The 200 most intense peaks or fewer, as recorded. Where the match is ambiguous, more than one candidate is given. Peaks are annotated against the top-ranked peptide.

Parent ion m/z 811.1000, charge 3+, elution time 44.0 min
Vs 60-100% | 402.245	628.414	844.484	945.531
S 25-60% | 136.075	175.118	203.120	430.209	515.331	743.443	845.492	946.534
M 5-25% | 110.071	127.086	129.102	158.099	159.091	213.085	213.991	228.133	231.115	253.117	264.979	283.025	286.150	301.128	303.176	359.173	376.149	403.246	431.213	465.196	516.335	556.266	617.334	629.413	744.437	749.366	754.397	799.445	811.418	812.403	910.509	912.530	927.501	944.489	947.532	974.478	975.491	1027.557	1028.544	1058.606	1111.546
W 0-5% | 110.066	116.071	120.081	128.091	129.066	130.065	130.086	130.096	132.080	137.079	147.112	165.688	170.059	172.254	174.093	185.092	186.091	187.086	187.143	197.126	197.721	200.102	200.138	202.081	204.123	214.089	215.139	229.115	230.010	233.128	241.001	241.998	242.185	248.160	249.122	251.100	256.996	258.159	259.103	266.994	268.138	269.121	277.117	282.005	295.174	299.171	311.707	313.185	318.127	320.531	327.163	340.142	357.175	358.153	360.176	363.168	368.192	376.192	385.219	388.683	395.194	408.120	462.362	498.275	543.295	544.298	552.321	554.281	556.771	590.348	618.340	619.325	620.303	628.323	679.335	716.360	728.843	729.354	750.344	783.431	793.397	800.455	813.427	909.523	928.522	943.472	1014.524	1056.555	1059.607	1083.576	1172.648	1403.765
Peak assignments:
* 120.081 = imm(F)
* 175.118 = y1
* 187.143 = internal-LT-CO
* 197.126 = internal-LT-H2O
* 200.138 = internal-NL-CO
* 202.081 = internal-SN
* 215.139 = internal-LT
* 228.133 = internal-NL
* 229.115 = internal-ID
* 259.103 = internal-GSN
* 286.150 = y2-NH3
* 303.176 = y2
* 318.127 = internal-TTD
* 357.175 = internal-QID
* 385.219 = y3-NH3
* 402.245 = y3
* 403.246 = y3 13C
* 431.213 = internal-LTTD
* 498.275 = b4-H2O
* 515.331 = y4
* 516.335 = y4 13C
* 628.414 = y5
* 629.413 = y5 13C
* 743.443 = y6
* 783.431 = b6-NH3
* 844.484 = y7
* 845.492 = y7 13C
* 928.522 = y8-NH3
* 945.531 = y8
* 946.534 = y8 13C
* 947.532 = y8 13C2
* 1028.544 = b8
* 1056.555 = b19-NH3 2+
* 1058.606 = y9
* 1059.607 = y9 13C
* 1172.648 = y10
* 1403.765 = y13
Call: (ac)-RGIFRQIDSGSNLTTDLIVQR
ID confidence: 98%
Formula: C104H175N33O34
Precursor mass error: -8.1 ppm
Source protein: Ethanolamine-phosphate cytidylyltransferase (PCYT2, Q99447)
Organism: Homo sapiens
Observed mass: 2430.278 Da

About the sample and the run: The analysed material came from Homo sapiens. Cleaved with trypsin. The fragmentation method was HCD.